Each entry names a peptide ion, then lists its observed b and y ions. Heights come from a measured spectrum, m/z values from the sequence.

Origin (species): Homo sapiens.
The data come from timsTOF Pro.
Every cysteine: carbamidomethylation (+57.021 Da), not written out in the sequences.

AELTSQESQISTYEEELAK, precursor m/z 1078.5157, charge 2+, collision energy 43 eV
314.171 51.95 "b3"
331.234 61.87 "y3"
415.219 30.93 "b4"
502.251 30.40 "b5"
589.319 32.59 "y5"
630.309 19.89 "b6"
718.362 41.43 "y6"
759.352 32.06 "b7"
846.384 41.99 "b8"
881.425 40.89 "y7"
974.443 100.00 "b9"
982.473 31.49 "y8"
1069.505 56.35 "y9"
1087.527 42.53 "b10"
1182.589 39.23 "y10"
1310.647 7.18 "y11"

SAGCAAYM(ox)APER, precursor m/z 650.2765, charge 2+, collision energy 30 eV
376.129 95.31 "b4"
472.251 85.89 "y4"
518.203 45.87 "b6"
619.287 76.46 "y5"
782.350 100.00 "y6"

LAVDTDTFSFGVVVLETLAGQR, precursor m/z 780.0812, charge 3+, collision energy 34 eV
360.199 56.66 "y3"
431.236 55.81 "y4"
544.320 95.84 "y5"
645.368 100.00 "y6"
774.410 48.32 "y7"
887.495 64.98 "y8"
986.563 56.66 "y9"
1085.631 33.34 "y10"
1352.673 74.15 "b13"

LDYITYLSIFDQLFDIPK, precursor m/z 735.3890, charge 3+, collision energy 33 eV
244.166 100.00 "y2"
357.250 25.32 "y3"
392.182 61.13 "b3"
472.277 29.25 "y4"
505.266 36.67 "b4"
561.795 68.12 "y9++"
606.313 75.98 "b5"
618.337 37.11 "y10++"
619.345 35.38 "y5"
732.429 38.87 "y6"
769.377 44.97 "b6"
860.488 38.43 "y7"
882.461 23.58 "b7"
969.493 27.08 "b8"
975.515 45.85 "y8"
1122.583 31.88 "y9"